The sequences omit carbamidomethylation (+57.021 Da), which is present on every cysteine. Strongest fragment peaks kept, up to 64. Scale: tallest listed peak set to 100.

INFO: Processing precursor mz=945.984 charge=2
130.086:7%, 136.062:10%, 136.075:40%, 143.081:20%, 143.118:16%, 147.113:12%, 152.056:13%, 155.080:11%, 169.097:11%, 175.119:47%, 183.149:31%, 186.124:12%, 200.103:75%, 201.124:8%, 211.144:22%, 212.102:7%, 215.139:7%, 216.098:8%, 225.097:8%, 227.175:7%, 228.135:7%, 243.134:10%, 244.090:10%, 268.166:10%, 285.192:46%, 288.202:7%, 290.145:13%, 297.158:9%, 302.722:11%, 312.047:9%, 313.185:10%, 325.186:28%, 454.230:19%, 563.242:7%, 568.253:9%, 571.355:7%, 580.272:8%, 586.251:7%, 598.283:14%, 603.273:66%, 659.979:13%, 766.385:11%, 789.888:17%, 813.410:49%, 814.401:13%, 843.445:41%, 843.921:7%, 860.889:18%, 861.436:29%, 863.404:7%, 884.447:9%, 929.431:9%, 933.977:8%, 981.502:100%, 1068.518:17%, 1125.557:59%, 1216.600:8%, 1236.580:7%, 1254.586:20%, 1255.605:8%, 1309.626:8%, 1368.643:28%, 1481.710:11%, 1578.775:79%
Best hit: AAGLPLNEGSPAPLPSEDR (firm)
PTMs: none; Chemical formula: C81H131N23O29; Theoretical neutral mass: 1889.9483 Da; Explained intensity: 66%; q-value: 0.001; Species: Caenorhabditis elegans
Labelled peaks: 143.081 (b2), 169.097 (internal-PA), 175.119 (y1), 183.149 (internal-LP-CO), 200.103 (b3), 211.144 (internal-LP), 228.135 (internal-LN), 268.166 (internal-GLP), 285.192 (a4), 290.145 (y2), 313.185 (b4), 325.186 (internal-PLN), 454.230 (internal-PLNE), 586.251 (y5-NH3), 598.283 (internal-PLNEGS), 603.273 (y5), 789.888 (y15++), 813.410 (y7), 884.447 (y8), 981.502 (y9), 1068.518 (y10), 1125.557 (y11), 1236.580 (y12-H2O), 1254.586 (y12), 1368.643 (y13), 1481.710 (y14), 1578.775 (y15)

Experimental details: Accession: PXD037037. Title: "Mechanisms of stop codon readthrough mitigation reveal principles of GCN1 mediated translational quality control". Species listed for the study: Caenorhabditis elegans and Homo sapiens. Digested with trypsin. Spectra from Q Exactive HF, fragmentation method HCD.